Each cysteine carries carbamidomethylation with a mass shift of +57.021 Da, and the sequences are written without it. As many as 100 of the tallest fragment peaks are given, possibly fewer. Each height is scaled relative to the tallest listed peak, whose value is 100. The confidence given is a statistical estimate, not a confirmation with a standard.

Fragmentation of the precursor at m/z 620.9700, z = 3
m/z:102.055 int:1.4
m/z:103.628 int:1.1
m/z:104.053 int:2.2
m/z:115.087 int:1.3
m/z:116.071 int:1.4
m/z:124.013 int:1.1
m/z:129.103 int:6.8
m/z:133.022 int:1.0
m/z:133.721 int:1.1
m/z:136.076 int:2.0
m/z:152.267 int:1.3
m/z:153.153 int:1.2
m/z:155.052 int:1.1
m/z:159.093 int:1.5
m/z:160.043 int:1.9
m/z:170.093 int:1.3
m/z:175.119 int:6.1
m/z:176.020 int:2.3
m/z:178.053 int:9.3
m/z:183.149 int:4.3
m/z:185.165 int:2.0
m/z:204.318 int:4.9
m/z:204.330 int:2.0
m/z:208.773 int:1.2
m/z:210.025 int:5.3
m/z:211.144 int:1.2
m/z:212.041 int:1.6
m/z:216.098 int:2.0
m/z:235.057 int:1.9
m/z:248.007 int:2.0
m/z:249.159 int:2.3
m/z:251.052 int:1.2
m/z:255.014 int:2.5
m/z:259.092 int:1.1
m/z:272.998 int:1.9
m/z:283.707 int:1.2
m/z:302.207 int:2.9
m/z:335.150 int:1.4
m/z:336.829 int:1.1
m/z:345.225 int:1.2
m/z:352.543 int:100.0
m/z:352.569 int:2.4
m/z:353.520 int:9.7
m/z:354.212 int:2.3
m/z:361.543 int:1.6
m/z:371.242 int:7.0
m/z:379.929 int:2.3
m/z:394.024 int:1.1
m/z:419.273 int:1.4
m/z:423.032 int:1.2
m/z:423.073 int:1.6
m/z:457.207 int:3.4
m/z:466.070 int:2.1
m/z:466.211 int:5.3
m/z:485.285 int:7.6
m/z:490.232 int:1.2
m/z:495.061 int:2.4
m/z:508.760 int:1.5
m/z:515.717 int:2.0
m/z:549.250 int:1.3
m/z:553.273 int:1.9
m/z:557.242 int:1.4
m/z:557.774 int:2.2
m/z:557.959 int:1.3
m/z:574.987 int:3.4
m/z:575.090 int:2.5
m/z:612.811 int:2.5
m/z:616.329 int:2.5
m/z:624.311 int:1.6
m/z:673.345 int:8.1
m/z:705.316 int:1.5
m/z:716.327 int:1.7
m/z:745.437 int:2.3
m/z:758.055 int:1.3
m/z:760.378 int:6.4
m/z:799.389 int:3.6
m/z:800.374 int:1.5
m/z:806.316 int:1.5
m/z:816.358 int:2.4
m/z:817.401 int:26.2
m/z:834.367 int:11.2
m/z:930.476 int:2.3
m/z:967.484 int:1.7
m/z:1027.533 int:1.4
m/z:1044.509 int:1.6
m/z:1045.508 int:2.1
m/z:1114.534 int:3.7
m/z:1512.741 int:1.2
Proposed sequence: GGTTMKEEPLGSGMNPVR
Probability correct: 0.99
Calculated mass: 1859.8870 Da | Mass error: +0.6 ppm | Cleavages seen: 11 of 17 | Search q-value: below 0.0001 | From protein: Transcription factor COE3 (EBF3, Q9H4W6) | Measured neutral mass: 1859.888 Da | Residues whose order the peaks leave open: G1-T3, T4-E7, P16-V17
Ions assigned: 817.401 y8, 834.367 b8, 673.345 y6, 485.285 y4, 371.242 y3, 760.378 y7, 175.119 y1, 466.211 b9^2+, 799.389 y8-H2O, 457.207 b9-H2O^2+, 616.329 y5, 816.358 b8-H2O, 930.476 y9, 354.212 y3-NH3, 104.053 Imm-M, 216.098 b3, 1044.509 b10, 705.316 b7, 800.374 y8-NH3, 1027.533 y10, 102.055 Imm-E, 490.232 internal-TMKE

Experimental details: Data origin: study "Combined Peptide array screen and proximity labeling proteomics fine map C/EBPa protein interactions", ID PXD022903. The analysed material came from Homo sapiens. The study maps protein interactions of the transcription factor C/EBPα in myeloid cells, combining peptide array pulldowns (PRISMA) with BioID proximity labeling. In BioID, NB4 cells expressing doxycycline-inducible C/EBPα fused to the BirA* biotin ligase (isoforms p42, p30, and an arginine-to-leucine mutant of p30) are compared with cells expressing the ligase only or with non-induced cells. The sample: strain: NB4; material: cells; extract: neutravidin pulldown of biotinylated proteins; method: BioID, label-free DDA, Q Exactive HF-X. Digestion of the proteins employed trypsin. Precursors were fragmented using HCD.